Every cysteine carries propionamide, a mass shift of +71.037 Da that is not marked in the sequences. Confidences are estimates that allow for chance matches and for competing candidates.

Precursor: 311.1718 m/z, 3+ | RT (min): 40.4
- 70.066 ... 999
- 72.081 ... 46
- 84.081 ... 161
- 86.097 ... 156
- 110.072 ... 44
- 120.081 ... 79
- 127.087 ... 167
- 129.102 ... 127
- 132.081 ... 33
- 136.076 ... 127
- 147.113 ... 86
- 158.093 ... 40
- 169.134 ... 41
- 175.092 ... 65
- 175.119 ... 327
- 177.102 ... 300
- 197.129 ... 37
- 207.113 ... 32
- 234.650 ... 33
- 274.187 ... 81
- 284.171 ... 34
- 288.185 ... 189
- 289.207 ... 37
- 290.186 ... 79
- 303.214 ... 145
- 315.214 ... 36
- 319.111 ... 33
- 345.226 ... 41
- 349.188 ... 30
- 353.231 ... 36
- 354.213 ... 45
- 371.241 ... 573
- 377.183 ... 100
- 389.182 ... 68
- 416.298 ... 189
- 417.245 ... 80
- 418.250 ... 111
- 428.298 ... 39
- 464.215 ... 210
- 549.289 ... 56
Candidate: DKYGPPVR
Chance of being right: 0.99
Theoretical neutral mass: 930.4923 Da; Intensity explained: 56%; Source protein: Serine/arginine-rich splicing factor 6 (SRSF6, Q13247); Taxon: Homo sapiens; Stretches of unproven order: D1-G4
Ion assignments:
- 70.066 ... 999 <Imm-P>
- 72.081 ... 46 <Imm-V>
- 84.081 ... 161 <Imm-K-NH3>
- 86.097 ... 156 <unassigned>
- 110.072 ... 44 <unassigned>
- 120.081 ... 79 <unassigned>
- 127.087 ... 167 <unassigned>
- 129.102 ... 127 <unassigned>
- 132.081 ... 33 <unassigned>
- 136.076 ... 127 <Imm-Y>
- 147.113 ... 86 <unassigned>
- 158.093 ... 40 <y1-NH3>
- 169.134 ... 41 <internal PV-CO>
- 175.092 ... 65 <unassigned>
- 175.119 ... 327 <y1>
- 177.102 ... 300 <unassigned>
- 197.129 ... 37 <internal PV>
- 207.113 ... 32 <unassigned>
- 234.650 ... 33 <y4(2+)>
- 274.187 ... 81 <y2>
- 284.171 ... 34 <unassigned>
- 288.185 ... 189 <unassigned>
- 289.207 ... 37 <unassigned>
- 290.186 ... 79 <unassigned>
- 303.214 ... 145 <unassigned>
- 315.214 ... 36 <unassigned>
- 319.111 ... 33 <unassigned>
- 345.226 ... 41 <unassigned>
- 349.188 ... 30 <internal KYG>
- 353.231 ... 36 <y3-H2O>
- 354.213 ... 45 <y3-NH3>
- 371.241 ... 573 <y3>
- 377.183 ... 100 <unassigned>
- 389.182 ... 68 <b3-H2O>
- 416.298 ... 189 <unassigned>
- 417.245 ... 80 <unassigned>
- 418.250 ... 111 <unassigned>
- 428.298 ... 39 <unassigned>
- 464.215 ... 210 <b4>
- 549.289 ... 56 <unassigned>

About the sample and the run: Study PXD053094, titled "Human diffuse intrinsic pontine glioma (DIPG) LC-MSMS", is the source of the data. Sample organism: Homo sapiens. Conditions of this sample: material: anti-Flag immunoprecipitate from whole-cell lysate; extract: Flag affinity pull-down, SDS-PAGE gel bands. Enzyme: trypsin. Measured on Q Exactive HF (HCD).